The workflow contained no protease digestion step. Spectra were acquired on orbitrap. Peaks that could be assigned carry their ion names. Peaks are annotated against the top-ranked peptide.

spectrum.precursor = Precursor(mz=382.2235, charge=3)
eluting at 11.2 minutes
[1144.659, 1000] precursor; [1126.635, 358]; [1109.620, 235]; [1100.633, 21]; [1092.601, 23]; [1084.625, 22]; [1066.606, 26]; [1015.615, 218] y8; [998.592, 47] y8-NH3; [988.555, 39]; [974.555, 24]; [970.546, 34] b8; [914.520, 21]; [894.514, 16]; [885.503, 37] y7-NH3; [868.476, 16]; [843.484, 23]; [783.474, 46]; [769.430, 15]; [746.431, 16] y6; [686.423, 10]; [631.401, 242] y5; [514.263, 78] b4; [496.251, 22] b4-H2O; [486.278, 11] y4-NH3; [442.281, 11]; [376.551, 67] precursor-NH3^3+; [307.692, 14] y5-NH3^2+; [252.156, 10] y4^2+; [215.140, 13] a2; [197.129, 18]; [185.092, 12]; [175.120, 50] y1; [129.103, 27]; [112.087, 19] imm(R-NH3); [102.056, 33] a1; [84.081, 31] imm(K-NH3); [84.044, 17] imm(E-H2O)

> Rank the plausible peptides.
* EIRDKATRR [0.99]

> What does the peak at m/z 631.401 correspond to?
m/z 631.401 is assigned as y5, that is, the last 5 residues (KATRR), charge 1+.

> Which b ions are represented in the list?
b4 and b8.

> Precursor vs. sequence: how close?
The m/z should be 382.2230 in theory, so the error is +1.2 ppm.

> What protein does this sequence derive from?
RNA-binding protein NOB1 (NOB1, Q9ULX3), residues 36 to 44.